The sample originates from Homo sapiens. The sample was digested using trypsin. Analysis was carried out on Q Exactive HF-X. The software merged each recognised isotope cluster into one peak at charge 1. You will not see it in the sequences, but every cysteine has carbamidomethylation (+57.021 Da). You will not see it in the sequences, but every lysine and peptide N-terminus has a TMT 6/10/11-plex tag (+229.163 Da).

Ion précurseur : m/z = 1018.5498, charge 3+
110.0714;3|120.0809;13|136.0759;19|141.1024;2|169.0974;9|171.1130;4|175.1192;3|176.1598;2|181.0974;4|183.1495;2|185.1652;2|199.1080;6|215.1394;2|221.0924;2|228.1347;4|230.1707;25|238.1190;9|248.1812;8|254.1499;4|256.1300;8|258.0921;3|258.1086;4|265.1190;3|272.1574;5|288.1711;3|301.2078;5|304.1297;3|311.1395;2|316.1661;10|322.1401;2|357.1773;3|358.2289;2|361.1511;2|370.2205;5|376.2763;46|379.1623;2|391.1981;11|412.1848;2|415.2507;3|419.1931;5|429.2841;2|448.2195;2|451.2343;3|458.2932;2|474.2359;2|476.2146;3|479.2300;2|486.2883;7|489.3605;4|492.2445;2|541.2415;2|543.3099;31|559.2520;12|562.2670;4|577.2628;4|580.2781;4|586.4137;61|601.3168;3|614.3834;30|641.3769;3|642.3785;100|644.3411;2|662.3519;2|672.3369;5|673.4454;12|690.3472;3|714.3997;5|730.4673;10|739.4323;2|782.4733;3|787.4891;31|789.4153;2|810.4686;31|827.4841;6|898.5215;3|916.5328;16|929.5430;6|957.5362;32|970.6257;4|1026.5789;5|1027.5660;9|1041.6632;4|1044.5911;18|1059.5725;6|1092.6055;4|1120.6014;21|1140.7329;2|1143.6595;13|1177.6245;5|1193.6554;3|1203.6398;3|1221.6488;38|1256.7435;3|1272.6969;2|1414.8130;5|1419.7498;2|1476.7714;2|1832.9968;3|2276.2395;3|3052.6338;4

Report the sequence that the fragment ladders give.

The precursor has m/z 1018.5498 and charge 3+, which gives a neutral mass of 3052.628 Da.

y ladder, read from the C-terminal end, beginning with water plus a proton (19.018):
y1 376.2763: +357.2585 = K(+229.16)
y2 489.3605: +113.0842 = L/I
y3 586.4137: +97.0532 = P
y4 673.4454: +87.0317 = S
y5 730.4673: +57.0219 = G
y6 787.4891: +57.0218 = G
y7 916.5328: +129.0437 = E
y8 1044.5911: +128.0583 = Q
y9 1143.6595: +99.0684 = V
y10 1256.7435: +113.0840 = L/I
y12 1414.8130: +158.0695 = a gap that fits A + S, or G + T (order open)
y? 1832.9968: +418.1838 = residues left unassigned
Beyond the last y ion, up to the whole peptide (MH+): 1220.64 = residues left unassigned

b series | from N-terminus | start H+ (1.007):
b1 301.2078: +300.2005 = A with the terminal +229.16
b2 358.2289: +57.0211 = G
b3 415.2507: +57.0218 = G
b4 486.2883: +71.0376 = A
b5 543.3099: +57.0216 = G
b6 642.3785: +99.0686 = V
b7 739.4323: +97.0538 = P
b8 810.4686: +71.0363 = A
b9 957.5362: +147.0676 = F
b10 1120.6014: +163.0652 = Y
b11 1221.6488: +101.0474 = T
b13 1419.7498: +198.1010 = a gap that fits P + T (order open)
b14 1476.7714: +57.0216 = G

Joining the ladders at b 1476.7714 and y 1414.8130: 163.06 = Y

Partial sequence: AGGAGVPAFYT{198.1010}GY{158.0695}LVQEGGSPLK. I and L are not distinguished.

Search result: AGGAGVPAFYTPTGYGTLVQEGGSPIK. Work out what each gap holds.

- PT: calculated 198.100, observed 198.1010
- GT: calculated 158.069, observed 158.0695
Whole peptide: calculated 3052.628 Da, measured 3052.628.

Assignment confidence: firm
Explained peaks:
imm F	120.0809
imm Y	136.0759
PA-CO internal	141.1024
PA internal	169.0974
TP-CO internal	171.1130
TP-H2O internal	181.0974
TP internal	199.1080
TL internal	215.1394
GY internal	221.0924
VQ internal	228.1347
cleaved tag	230.1707
PTG-H2O internal	238.1190
GVP internal	254.1499
PTG internal	256.1300
QE internal	258.1086
YT internal	265.1190
b1	301.2078
TGY-H2O internal	304.1297
FY internal	311.1395
PAF internal	316.1661
TGY internal	322.1401
VQE internal	357.1773
b2	358.2289
y1	376.2763
TGYG internal	379.1623
FYT internal	412.1848
b3	415.2507
PTGY internal	419.1931
a4	458.2932
PTGYG internal	476.2146
PAFY internal	479.2300
b4	486.2883
y2	489.3605
b5	543.3099
PTGYGT internal	577.2628
PAFYT internal	580.2781
y3	586.4137
a6	614.3834
b6	642.3785
y4	673.4454
y5	730.4673
b7	739.4323
a8	782.4733
y6	787.4891
b8	810.4686
y7-H2O	898.5215
y7	916.5328
a9	929.5430
b9	957.5362
y8-H2O	1026.5789
y8-NH3	1027.5660
y8	1044.5911
a10	1092.6055
b10	1120.6014
y9	1143.6595
a11	1193.6554
b11-H2O	1203.6398
b11	1221.6488
y10	1256.7435
y12	1414.8130
b13	1419.7498
b14	1476.7714
y16	1832.9968